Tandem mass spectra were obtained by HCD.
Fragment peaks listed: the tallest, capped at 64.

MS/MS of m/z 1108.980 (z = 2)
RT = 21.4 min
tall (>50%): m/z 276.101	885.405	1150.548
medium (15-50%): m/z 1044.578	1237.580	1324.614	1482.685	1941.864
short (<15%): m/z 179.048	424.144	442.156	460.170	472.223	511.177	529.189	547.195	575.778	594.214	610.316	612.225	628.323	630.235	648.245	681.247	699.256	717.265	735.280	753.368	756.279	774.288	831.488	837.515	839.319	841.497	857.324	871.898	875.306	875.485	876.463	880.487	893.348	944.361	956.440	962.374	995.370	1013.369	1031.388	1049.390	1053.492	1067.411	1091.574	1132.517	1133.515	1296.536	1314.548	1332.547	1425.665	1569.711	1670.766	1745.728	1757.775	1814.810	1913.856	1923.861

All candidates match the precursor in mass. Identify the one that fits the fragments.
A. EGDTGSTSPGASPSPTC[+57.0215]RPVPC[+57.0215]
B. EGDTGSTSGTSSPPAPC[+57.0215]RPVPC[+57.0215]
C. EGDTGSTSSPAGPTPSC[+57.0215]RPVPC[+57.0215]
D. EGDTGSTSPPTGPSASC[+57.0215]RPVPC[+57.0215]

B, i.e. EGDTGSTSGTSSPPAPC[+57.0215]RPVPC[+57.0215]. Matches among the b and y ions: 15 for A, 25 for B, 15 for C and 15 for D.

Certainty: very strong
Fragment ions: 179.05 (y1); 276.10 (y2); 442.16 (b5-H2O); 460.17 (b5); 472.22 (y4); 529.19 (b6-H2O); 547.20 (b6); 610.32 (int PC[+57.0215]RPV); 628.32 (y5); 630.24 (b7-H2O); 648.25 (b7); 717.27 (b8-H2O); 735.28 (b8); 774.29 (b9-H2O); 885.41 (y7); 893.35 (b10); 956.44 (y8); 962.37 (b11-H2O); 1049.39 (b12-H2O); 1053.49 (y9); 1067.41 (b12); 1133.52 (y10-NH3); 1150.55 (y10); 1237.58 (y11); 1314.55 (b15-H2O); 1324.61 (y12); 1332.55 (b15); 1425.67 (y13); 1482.69 (y14); 1569.71 (y15); 1670.77 (y16); 1745.73 (b18); 1757.78 (y17); 1814.81 (y18); 1913.86 (a20); 1923.86 (b20-H2O); 1941.86 (b20)